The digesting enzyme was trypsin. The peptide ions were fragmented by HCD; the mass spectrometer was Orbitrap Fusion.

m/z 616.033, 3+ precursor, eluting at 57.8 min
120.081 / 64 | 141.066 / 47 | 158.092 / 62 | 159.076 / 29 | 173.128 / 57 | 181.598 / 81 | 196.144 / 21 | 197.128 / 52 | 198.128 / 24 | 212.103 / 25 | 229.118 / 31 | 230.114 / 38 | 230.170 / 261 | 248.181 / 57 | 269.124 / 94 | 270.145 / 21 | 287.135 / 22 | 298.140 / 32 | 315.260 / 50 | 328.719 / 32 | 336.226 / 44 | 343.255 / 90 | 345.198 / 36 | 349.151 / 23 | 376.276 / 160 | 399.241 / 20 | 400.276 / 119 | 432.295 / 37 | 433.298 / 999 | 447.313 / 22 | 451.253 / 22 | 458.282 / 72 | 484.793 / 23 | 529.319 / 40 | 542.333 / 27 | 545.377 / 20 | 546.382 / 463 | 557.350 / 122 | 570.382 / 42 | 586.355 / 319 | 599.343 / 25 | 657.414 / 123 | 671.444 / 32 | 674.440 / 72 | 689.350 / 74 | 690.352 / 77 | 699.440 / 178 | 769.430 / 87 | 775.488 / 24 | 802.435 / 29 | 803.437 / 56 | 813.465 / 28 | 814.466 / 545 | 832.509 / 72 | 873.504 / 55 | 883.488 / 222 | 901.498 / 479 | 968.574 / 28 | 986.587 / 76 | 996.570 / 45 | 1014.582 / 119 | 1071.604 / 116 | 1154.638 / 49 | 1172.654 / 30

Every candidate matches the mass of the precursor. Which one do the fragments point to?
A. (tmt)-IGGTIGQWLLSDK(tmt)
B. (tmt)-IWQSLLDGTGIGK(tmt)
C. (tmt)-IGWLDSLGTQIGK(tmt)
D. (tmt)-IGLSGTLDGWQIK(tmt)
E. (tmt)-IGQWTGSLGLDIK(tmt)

Option C. Per candidate, the matched b and y ions number 3 for A, 4 for B, 15 for C, 5 for D and 3 for E.

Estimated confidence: very high, 99%
Interpreted peaks:
- y1, 376.276
- y2, 433.298
- y3, 546.382
- y4, 674.440
- y5, 775.488
- y6, 832.509
- b1, 343.255
- b2, 400.276
- b3, 586.355
- b4, 699.440
- b5, 814.466
- b6, 901.498
- b7, 1014.582
- b8, 1071.604
- b9, 1172.654
- y4-NH3, 657.414
- b6-H2O, 883.488
- b7-H2O, 996.570
- b9-H2O, 1154.638
- a1, 315.260
- a4, 671.444
- a6, 873.504
- a7, 986.587
- int GT-H2O, 141.066
- int GT, 159.076
- int TQ-H2O, 212.103
- int LD, 229.118
- int TQ, 230.114
- int GTQ-H2O, 269.124
- int GTQ, 287.135
- cleaved tag, 230.170